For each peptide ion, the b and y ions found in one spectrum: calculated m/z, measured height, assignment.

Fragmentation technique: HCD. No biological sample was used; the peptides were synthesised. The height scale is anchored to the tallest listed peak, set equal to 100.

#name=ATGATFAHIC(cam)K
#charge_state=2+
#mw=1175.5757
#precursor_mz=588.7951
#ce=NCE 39
147.113(100) (y1)
173.092(42) (b2)
230.114(51) (b3)
307.143(85) (y2)
420.228(41) (y3)
557.286(81) (y4)
628.324(53) (y5)
775.392(56) (y6)
876.440(41) (y7)
1004.498(29) (y9)

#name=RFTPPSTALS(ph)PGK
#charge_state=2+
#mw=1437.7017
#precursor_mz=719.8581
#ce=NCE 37
147.113(26) (y1)
204.134(28) (y2)
301.187(100) (y3)
304.177(10) (b2)
405.224(43) (b3)
468.185(4) (y4)
502.277(2) (b4)
599.330(2) (b5)
686.362(15) (b6)
787.410(35) (b7)
858.447(88) (b8)
971.531(24) (b9)

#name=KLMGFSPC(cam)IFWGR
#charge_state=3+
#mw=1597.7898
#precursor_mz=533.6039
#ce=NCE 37
175.119(20) (y1)
232.140(19) (y2)
242.186(2) (b2)
283.148(3) (y4^2)
373.227(5) (b3)
418.220(48) (y3)
430.248(2) (b4)
468.231(9) (y7^2)
565.288(100) (y4)
577.317(20) (b5)
664.349(36) (b6)
678.372(54) (y5)
761.401(4) (b7)
838.403(28) (y6)
921.432(12) (b8)
935.456(11) (y7)
1034.516(4) (b9)

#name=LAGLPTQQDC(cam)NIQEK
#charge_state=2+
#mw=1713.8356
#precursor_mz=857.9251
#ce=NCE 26
147.113(2) (y1)
185.128(6) (b2)
242.150(37) (b3)
276.155(4) (y2)
355.234(11) (b4)
404.214(6) (y3)
517.298(2) (y4)
581.761(2) (y9^2)
631.341(2) (y5)
632.285(1) (y10^2)
680.812(100) (y11^2)
737.354(7) (y12^2)
765.865(5) (y13^2)
791.372(5) (y6)
801.383(3) (y14^2)
809.452(1) (b8)
906.399(7) (y7)
1034.457(7) (y8)
1162.516(4) (y9)
1263.563(4) (y10)
1311.636(2) (b12)
1360.616(56) (y11)

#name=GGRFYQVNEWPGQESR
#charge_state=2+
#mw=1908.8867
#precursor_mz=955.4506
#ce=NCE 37
115.050(8) (b2)
175.119(42) (y1)
262.151(73) (y2)
271.151(38) (b3)
391.194(10) (y3)
519.252(8) (y4)
576.274(12) (y5)
581.283(6) (b5)
673.326(93) (y6)
709.342(10) (b6)
808.410(10) (b7)
859.406(64) (y7)
922.453(19) (b8)
988.448(12) (y8)
1051.496(100) (b9)
1102.491(45) (y9)
1201.560(43) (y10)
1237.575(39) (b10)
1329.618(17) (y11)
1492.682(22) (y12)
1639.750(16) (y13)
1648.750(10) (b14)

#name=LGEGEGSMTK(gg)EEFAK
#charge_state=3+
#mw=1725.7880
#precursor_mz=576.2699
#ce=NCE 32
147.113(100) (y1)
171.113(72) (b2)
183.113(4) (y3^2)
218.150(47) (y2)
300.155(9) (b3)
312.155(7) (y5^2)
357.177(3) (b4)
365.218(47) (y3)
433.224(12) (y6^2)
483.748(27) (y7^2)
486.219(6) (b5)
494.261(43) (y4)
549.268(12) (y8^2)
592.784(12) (y9^2)
621.295(29) (y10^2)
623.304(72) (y5)
778.849(19) (y13^2)
807.359(22) (y14^2)
865.441(64) (y6)
966.489(82) (y7)
1097.530(34) (y8)
1184.562(20) (y9)
1241.583(45) (y10)
1370.626(3) (y11)
1427.647(9) (y12)

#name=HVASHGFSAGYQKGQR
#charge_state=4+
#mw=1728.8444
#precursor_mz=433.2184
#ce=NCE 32
175.119(24) (y1)
197.100(3) (b6^3)
237.135(28) (b2)
244.651(9) (y4^2)
266.635(36) (b5^2)
295.146(41) (b6^2)
303.178(4) (y2)
308.172(5) (b3)
360.199(100) (y3)
368.680(19) (b7^2)
390.212(3) (y6^2)
395.204(17) (b4)
412.196(26) (b8^2)
418.722(14) (y7^2)
445.890(15) (y12^3)
447.714(13) (b9^2)
454.241(14) (y8^2)
474.901(7) (y13^3)
476.225(90) (b10^2)
488.294(82) (y4)
497.757(27) (y9^2)
498.580(13) (y14^3)
531.602(9) (y15^3)
532.263(7) (b5)
557.757(6) (b11^2)
571.291(14) (y10^2)
589.284(6) (b6)
599.802(32) (y11^2)
616.353(24) (y5)
621.786(3) (b12^2)
711.847(2) (y13^2)
736.353(6) (b7)
779.416(7) (y6)
836.437(13) (y7)
907.474(7) (y8)
951.443(12) (b10)
994.506(5) (y9)
1114.506(2) (b11)

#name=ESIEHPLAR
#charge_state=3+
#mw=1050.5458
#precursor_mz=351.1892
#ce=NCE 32
175.119(20) (y1)
228.650(6) (y4^2)
246.156(8) (y2)
297.180(10) (y5^2)
359.240(11) (y3)
361.701(2) (y6^2)
418.243(2) (y7^2)
456.293(100) (y4)
593.352(10) (y5)
722.394(6) (y6)

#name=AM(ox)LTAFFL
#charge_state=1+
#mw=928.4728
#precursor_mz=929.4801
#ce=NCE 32
219.080(100) (b2)
279.170(23) (y2)
332.164(40) (b3)
426.239(6) (y3)
433.212(30) (b4)
504.249(24) (b5)
651.317(19) (b6)
798.385(4) (b7)